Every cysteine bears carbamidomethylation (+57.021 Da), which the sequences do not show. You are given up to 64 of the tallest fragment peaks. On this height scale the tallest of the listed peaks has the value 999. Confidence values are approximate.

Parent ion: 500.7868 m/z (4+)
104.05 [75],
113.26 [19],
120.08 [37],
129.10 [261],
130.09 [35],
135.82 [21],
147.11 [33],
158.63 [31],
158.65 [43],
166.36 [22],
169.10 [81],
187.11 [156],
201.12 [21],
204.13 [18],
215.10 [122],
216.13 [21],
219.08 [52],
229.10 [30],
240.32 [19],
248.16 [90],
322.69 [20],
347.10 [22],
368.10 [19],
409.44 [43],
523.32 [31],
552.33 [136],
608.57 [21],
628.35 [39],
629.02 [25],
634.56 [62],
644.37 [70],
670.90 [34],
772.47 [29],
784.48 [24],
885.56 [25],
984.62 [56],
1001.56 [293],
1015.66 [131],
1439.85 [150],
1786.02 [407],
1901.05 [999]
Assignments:
y1 147.11
y2 248.16
y5 644.37
y5++ 322.69
y6 772.47
y7 885.56
y8 984.62
y11++ 670.90
y12 1439.85
y13++ 784.48
y13+++ 523.32
y14+++ 552.33
y15 1786.02
y16 1901.05
b2 215.10
y1-H2O 129.10
y1-NH3 130.09
a2 187.11
int. SK 216.13
int. MS 219.08
M immonium 104.05
Sequences that fit:
- VDMSKVNLEVIKPWITK, 99%
Mods: none
Molecular formula: C92H154N22O25S
Calculated monoisotopic mass: 1999.1176 Da
Intensity explained: 74%
Backbone bonds with an ion: 12 of 16
Protein: Serine/arginine repetitive matrix protein 1 (SRRM1, Q8IYB3)
Position in protein: 38-54

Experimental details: In terms of species, the sample is from Homo sapiens. Sample details: strain: HCT116; material: cells; treatment: DSP crosslinking; extract: immunoprecipitation, on-bead tryptic digest. Cleavage enzyme: trypsin. Source instrument: Q Exactive Plus. Multiply charged fragments may be listed at their singly charged m/z, since the data were charge-deconvoluted.